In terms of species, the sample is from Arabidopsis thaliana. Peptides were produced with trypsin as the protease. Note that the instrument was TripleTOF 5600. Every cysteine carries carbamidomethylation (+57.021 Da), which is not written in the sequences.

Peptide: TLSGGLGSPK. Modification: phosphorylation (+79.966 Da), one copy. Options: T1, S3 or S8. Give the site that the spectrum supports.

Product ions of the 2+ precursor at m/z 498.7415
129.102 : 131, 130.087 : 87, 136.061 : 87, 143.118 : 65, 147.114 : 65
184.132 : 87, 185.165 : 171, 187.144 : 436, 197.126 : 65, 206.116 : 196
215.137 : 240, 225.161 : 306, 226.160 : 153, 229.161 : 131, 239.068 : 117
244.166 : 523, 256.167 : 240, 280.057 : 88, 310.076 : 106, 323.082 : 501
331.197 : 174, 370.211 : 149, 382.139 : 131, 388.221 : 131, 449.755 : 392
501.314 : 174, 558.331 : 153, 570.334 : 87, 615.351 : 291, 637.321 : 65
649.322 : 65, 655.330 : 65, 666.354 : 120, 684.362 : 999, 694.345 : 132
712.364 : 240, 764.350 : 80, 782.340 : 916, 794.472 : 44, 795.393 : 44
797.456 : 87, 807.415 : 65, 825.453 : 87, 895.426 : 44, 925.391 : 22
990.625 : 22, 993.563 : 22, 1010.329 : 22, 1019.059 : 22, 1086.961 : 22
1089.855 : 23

The peptide is TLS[+79.9663]GGLGSPK, with the modification on S3. The ions b2 at 215.137, y8 at 782.340 and y9 at 895.426 fit S3 and not T1. Checked against y3 at 331.197, y6 at 558.331 and y7 at 615.351: S3 fits, no fit for S8.

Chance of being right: 0.99
Matched peaks: 147.114: y1, 244.166: y2, 331.197: y3, 388.221: y4, 558.331: y6, 615.351: y7, 782.340: y8, 895.426: y9, 215.137: b2, 382.139: b3, 129.102: y1-H2O, 130.087: y1-NH3, 370.211: y4-H2O, 684.362: y8-H3PO4, 797.456: y9-H3PO4, 197.126: b2-H2O, 655.330: b8-H3PO4, 187.144: a2, 449.755: p-H3PO4²⁺